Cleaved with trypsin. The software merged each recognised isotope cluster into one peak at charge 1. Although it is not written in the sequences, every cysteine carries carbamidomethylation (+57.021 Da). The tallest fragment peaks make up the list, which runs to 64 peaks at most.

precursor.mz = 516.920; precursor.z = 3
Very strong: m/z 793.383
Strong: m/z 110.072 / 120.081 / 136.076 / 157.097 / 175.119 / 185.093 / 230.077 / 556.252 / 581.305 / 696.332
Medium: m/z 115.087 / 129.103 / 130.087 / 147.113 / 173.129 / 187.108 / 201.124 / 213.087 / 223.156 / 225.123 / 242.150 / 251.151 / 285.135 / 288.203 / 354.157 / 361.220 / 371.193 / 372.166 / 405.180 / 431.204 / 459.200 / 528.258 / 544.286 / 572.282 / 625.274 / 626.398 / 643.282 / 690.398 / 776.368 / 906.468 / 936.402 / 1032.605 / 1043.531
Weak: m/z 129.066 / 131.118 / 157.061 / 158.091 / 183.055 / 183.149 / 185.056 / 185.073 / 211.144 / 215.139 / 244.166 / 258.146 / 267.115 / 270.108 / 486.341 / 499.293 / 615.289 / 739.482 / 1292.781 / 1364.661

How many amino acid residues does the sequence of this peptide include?
Length: 14 residues.

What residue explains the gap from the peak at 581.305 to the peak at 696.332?
Taking the difference yields 115.027, in agreement with aspartate (D), residue mass 115.027.

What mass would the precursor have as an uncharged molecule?
With 1.00728 as the proton mass, (m/z − 1.00728) × 3 = 1547.738 Da.

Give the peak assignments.
y1 = 175.12, y3 = 361.22, y5 = 581.31, y6 = 696.33, y7 = 793.38, y8 = 906.47, y9 = 1043.53, y12 = 1364.66, b2 = 185.09, b6 = 643.28, y1-17 = 158.09, b6-18 = 625.27, a2 = 157.10, a6 = 615.29, LP-28 internal = 183.15, SV internal = 187.11, LP internal = 211.14, PD internal = 213.09, HL-28 internal = 223.16, HL internal = 251.15, PDG internal = 270.11, FH internal = 285.14, SFH-18 internal = 354.16, SFH internal = 372.17, SSFH internal = 459.20, PSSFH internal = 556.25, H immonium = 110.07, F immonium = 120.08, Y immonium = 136.08

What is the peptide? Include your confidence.
SPSSFHLPDGYSVR
Probability: 99%
Alternative assignments: none found

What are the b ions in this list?
b2 and b6.

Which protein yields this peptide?
Mannosyltransferase (SFRICE_019070, A0A2H1WFC8, Spodoptera frugiperda), residues 465 to 478 (shared; other genes: 1).

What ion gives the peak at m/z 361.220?
At m/z 361.220 the ion is y3, which denotes the last 3 residues (SVR), charge 1+.

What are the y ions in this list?
y1, y3, y5, y6, y7, y8, y9 and y12.